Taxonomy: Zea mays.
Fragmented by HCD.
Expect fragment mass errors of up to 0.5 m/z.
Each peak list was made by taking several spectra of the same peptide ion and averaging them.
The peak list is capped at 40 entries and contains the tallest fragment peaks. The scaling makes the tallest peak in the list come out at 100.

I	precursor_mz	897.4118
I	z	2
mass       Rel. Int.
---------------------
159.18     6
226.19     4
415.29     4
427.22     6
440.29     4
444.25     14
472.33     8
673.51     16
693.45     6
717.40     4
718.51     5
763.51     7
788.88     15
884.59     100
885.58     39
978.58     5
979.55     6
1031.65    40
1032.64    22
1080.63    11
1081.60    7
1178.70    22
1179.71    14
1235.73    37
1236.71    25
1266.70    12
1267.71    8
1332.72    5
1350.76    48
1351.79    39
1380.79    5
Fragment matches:
mz,ion
472.33,y4
884.59,y8
1031.65,y9
1178.70,y10
1235.73,y11
1350.76,y12
788.88,y14++
444.25,b4
763.51,b7
1332.72,y12-H2O
427.22,b4-NH3
979.55,a9
885.58,y8 iso1
1032.64,y9 iso1
1179.71,y10 iso1
1236.71,y11 iso1
1351.79,y12 iso1
Peptide: C[Carbamidomethyl]GPEN[Deamidated]GFFPDLSTVPR (strong, 90%)
Molecular formula: C79H116N20O26S | Calculated monoisotopic mass: 1792.8090 Da | Stretches of unproven order: C1-G2, P3-E4, P9-S12, T13-R16